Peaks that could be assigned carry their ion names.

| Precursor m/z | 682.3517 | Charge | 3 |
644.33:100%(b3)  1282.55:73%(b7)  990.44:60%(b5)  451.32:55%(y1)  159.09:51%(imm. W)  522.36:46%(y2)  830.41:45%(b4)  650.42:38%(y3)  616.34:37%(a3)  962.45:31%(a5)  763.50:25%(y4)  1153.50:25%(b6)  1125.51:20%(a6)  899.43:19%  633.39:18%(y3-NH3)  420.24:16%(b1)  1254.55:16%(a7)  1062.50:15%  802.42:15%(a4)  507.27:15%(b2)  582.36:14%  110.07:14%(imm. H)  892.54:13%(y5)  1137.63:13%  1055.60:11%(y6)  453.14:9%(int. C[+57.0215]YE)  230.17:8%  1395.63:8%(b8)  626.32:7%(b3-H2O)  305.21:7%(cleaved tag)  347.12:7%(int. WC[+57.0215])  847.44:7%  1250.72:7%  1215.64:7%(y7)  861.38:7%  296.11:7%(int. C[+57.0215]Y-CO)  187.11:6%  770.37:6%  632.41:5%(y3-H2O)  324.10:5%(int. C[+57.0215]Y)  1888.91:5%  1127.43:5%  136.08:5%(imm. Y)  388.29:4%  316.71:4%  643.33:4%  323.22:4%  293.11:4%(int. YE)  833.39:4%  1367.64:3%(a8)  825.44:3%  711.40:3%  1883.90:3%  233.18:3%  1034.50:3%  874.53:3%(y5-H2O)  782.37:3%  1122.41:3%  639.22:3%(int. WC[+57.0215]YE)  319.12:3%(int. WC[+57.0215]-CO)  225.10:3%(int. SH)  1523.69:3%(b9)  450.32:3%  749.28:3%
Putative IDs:
1. [+304.2071]-DSHWC[+57.0215]YEIQAK[+304.2071] (confidence 99%)
Modified residues: a TMTpro tag on the N-terminus, carbamidomethylation on C5 and a TMTpro tag on K11
Error: -0.0 ppm
Peptide ends: one end was not made by the enzyme
Order not shown by the fragments: none

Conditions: The sample was sourced from Rattus norvegicus. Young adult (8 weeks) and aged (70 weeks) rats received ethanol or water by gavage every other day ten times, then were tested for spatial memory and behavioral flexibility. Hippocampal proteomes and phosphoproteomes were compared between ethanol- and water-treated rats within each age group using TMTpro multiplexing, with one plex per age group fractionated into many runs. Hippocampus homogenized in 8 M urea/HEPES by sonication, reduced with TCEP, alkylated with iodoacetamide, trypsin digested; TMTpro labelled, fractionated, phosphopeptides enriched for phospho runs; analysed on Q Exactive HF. The digest was prepared with trypsin. Spectra were acquired on Q Exactive HF.